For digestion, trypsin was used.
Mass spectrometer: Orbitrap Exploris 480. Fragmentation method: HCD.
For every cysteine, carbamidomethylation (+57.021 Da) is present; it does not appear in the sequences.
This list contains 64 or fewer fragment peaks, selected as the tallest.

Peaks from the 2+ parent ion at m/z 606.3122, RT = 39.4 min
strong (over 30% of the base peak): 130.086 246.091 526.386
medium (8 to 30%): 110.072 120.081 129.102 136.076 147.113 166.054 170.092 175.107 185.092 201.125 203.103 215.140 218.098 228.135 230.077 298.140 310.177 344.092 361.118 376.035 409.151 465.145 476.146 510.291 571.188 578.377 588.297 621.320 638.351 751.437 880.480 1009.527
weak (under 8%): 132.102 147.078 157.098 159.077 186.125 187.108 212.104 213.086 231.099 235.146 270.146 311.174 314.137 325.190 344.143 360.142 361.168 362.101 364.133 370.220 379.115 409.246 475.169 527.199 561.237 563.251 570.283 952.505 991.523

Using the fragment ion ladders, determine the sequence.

The precursor's neutral mass is 1210.610 Da, given m/z 606.3122 and charge 2+.

y ladder (C-terminus first), start = water + proton (19.018):
y1 147.113: +128.095 = K
y2 310.177: +163.064 = Y
y3 409.246: +99.069 = V
y4 510.291: +101.045 = T
y5 638.351: +128.060 = Q
y6 751.437: +113.086 = L/I
y7 880.480: +129.043 = E
y8 1009.527: +129.047 = E
Difference between MH+ and the last y ion: 202.09 = maybe A + M, or T + T; order not shown

These singly charged ions give only part of the sequence: [202.09 Da]EELQTVYK. Any L could be I.

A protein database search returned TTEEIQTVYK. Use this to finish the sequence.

The gap of 202.09 is TT, calculated 202.095.
Peptide mass: 1210.608 Da (calculated).

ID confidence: near certain
Peaks accounted for: y1 147.113, y2 310.177, y3 409.246, y4 510.291, y5 638.351, y6 751.437, y7 880.480, y8 1009.527, b2 203.103, y1-H2O 129.102, y1-NH3 130.086, y5-NH3 621.320, b2-H2O 185.092, b3-H2O 314.137, a2 175.107, TEE internal 360.142, imm(Y) 136.076